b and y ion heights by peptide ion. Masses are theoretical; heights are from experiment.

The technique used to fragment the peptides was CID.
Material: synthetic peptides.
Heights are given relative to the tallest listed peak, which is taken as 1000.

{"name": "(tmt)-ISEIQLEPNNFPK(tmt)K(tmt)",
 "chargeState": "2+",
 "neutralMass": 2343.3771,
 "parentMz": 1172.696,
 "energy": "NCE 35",
 "peakList": [[343.254, 20, "b1"], [376.276, 30, "y1"], [430.286, 30, "b2"], [559.329, 170, "b3"], [651.900, 60, "y7 2+"], [672.413, 170, "b4"], [716.422, 10, "y8 2+"], [733.534, 40, "y2"], [772.964, 50, "y9 2+"], [800.472, 350, "b5"], [830.586, 450, "y3"], [836.993, 20, "y10 2+"], [893.535, 50, "y11 2+"], [913.556, 330, "b6"], [958.056, 10, "y12 2+"], [977.655, 150, "y4"], [985.062, 50, "b13 2+"], [1001.572, 60, "y13 2+"], [1042.598, 960, "b7"], [1091.698, 70, "y5"], [1139.651, 30, "b8"], [1205.741, 30, "y6"], [1253.694, 30, "b9"], [1302.793, 1000, "y7"], [1367.737, 60, "b10"], [1431.836, 170, "y8"], [1514.805, 120, "b11"], [1544.920, 100, "y9"], [1672.979, 70, "y10"], [1786.063, 30, "y11"], [1969.116, 20, "b13"]]}

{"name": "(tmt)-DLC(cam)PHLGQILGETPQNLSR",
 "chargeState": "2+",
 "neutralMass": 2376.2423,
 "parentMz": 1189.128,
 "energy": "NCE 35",
 "peakList": [[345.197, 120, "b1"], [375.235, 10, "y3"], [458.281, 130, "b2"], [489.278, 50, "y4"], [557.796, 20, "y10 2+"], [617.337, 40, "y5"], [618.312, 520, "b3"], [632.339, 10, "b9 2+"], [678.367, 10, "y12 2+"], [688.882, 10, "b10 2+"], [714.389, 400, "y6"], [715.365, 150, "b4"], [717.392, 10, "b11 2+"], [781.914, 30, "b12 2+"], [815.437, 460, "y7"], [831.950, 50, "y15 2+"], [832.437, 50, "b13 2+"], [852.424, 530, "b5"], [880.964, 210, "b14 2+"], [944.480, 100, "y8"], [944.993, 80, "b15 2+"], [960.491, 50, "y17 2+"], [965.508, 370, "b6"], [1001.501, 550, "y9"], [1017.033, 140, "y18 2+"], [1022.529, 120, "b7"], [1058.557, 60, "b17 2+"], [1102.073, 30, "b18 2+"], [1114.585, 470, "y10"], [1150.588, 280, "b8"], [1227.669, 240, "y11"], [1263.672, 240, "b9"], [1355.728, 100, "y12"], [1376.756, 270, "b10"], [1412.749, 1000, "y13"], [1433.777, 70, "b11"], [1525.833, 400, "y14"], [1562.820, 300, "b12"], [1662.892, 90, "y15"], [1663.868, 170, "b13"], [1759.945, 690, "y16"], [1760.920, 550, "b14"], [1888.979, 30, "b15"], [1919.976, 80, "y17"]]}

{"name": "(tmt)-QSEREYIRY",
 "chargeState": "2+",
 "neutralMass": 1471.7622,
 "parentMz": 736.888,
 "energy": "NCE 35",
 "peakList": [[358.229, 111, "b1"], [445.261, 74, "b2"], [451.266, 74, "y3"], [511.759, 74, "b6 2+"], [568.301, 74, "b7 2+"], [574.303, 370, "b3"], [614.330, 333, "y4"], [646.351, 1000, "b8 2+"], [743.372, 74, "y5"], [859.447, 222, "b5"], [899.473, 185, "y6"], [1022.510, 37, "b6"], [1135.594, 148, "b7"]]}

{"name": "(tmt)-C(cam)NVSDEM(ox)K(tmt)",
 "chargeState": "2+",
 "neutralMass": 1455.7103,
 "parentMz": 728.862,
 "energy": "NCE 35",
 "peakList": [[376.276, 220, "y1"], [384.194, 10, "y4 2+"], [390.201, 120, "b1"], [427.710, 20, "y5 2+"], [477.244, 20, "y6 2+"], [504.244, 110, "b2"], [523.311, 110, "y2"], [603.312, 230, "b3"], [652.354, 510, "y3"], [690.344, 100, "b4"], [767.381, 40, "y4"], [805.371, 1000, "b5"], [854.413, 130, "y5"], [934.414, 240, "b6"], [953.481, 50, "y6"], [1067.524, 70, "y7"], [1081.449, 20, "b7"]]}

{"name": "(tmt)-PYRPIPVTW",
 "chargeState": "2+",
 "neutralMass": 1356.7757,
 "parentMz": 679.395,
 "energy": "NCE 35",
 "peakList": [[205.097, 80, "y1"], [306.145, 540, "y2"], [372.224, 30, "b4 2+"], [405.213, 10, "y3"], [428.766, 150, "b5 2+"], [434.756, 40, "y7 2+"], [477.292, 250, "b6 2+"], [490.286, 70, "b2"], [502.266, 370, "y4"], [516.287, 10, "y8 2+"], [526.826, 750, "b7 2+"], [577.350, 1000, "b8 2+"], [615.350, 10, "y5"], [646.387, 240, "b3"], [712.403, 50, "y6"], [856.524, 700, "b5"], [868.504, 60, "y7"], [953.577, 10, "b6"], [1031.567, 40, "y8"], [1052.645, 480, "b7"], [1153.693, 170, "b8"]]}

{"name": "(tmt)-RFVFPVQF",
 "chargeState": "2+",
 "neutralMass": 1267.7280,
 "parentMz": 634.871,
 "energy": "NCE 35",
 "peakList": [[294.145, 40, "y2"], [386.271, 20, "b1"], [390.242, 30, "b4 2+"], [393.213, 30, "y3"], [438.768, 130, "b5 2+"], [488.303, 240, "b6 2+"], [490.266, 80, "y4"], [533.340, 30, "b2"], [552.332, 1000, "b7 2+"], [779.477, 140, "b4"], [876.529, 20, "b5"], [975.598, 180, "b6"], [1103.656, 30, "b7"]]}

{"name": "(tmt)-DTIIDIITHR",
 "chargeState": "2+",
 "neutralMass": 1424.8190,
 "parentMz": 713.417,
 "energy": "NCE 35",
 "peakList": [[312.178, 20, "y2"], [345.197, 140, "b1"], [413.226, 40, "y3"], [446.245, 100, "b2"], [490.798, 20, "y8 2+"], [526.310, 50, "y4"], [541.322, 30, "y9 2+"], [559.329, 150, "b3"], [626.361, 50, "b9 2+"], [639.394, 950, "y5"], [672.413, 170, "b4"], [754.421, 90, "y6"], [787.440, 1000, "b5"], [867.505, 130, "y7"], [900.524, 140, "b6"], [980.589, 70, "y8"], [1013.608, 120, "b7"], [1081.636, 180, "y9"], [1114.656, 80, "b8"], [1251.715, 90, "b9"]]}